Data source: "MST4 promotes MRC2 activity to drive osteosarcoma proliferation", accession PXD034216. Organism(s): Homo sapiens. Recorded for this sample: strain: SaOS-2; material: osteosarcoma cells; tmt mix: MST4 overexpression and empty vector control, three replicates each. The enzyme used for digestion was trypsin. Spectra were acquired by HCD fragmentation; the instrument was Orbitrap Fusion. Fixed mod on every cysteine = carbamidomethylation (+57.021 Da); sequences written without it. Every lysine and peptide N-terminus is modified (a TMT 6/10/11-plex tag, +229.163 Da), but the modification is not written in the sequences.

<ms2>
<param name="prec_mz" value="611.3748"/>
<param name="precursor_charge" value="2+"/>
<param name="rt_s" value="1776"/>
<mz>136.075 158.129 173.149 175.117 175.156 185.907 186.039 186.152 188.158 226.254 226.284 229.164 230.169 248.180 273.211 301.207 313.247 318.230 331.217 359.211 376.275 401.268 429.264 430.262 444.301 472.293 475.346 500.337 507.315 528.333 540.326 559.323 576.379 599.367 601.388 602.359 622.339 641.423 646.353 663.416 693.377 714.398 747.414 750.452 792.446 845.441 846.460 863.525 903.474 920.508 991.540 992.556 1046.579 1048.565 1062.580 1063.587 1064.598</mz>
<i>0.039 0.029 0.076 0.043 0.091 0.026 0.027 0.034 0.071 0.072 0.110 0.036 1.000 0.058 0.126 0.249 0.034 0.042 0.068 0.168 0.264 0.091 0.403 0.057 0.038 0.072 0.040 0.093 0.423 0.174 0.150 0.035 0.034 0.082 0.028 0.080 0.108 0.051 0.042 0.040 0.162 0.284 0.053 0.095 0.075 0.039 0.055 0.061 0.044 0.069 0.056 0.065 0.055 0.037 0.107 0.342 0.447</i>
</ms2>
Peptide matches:
1. ELSSTVK (prob. 95%)
Intensity explained: 32%; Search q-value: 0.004; Protein match: Intron Large complex component GCFC2 (GCFC2, P16383); Protein positions: 127-133; Species: Homo sapiens
Peaks accounted for: cleaved tag (230.169), y1+ (376.275), b1+ (359.211), y5+ (750.452), precursor-H2O++ (602.359), b2+ (472.293), a1+ (331.217), y6+ (863.525), b6+ (846.460), b5+ (747.414), b4+ (646.353), y4+ (663.416), y2+ (475.346), a2+ (444.301), b3+ (559.323), y3+ (576.379)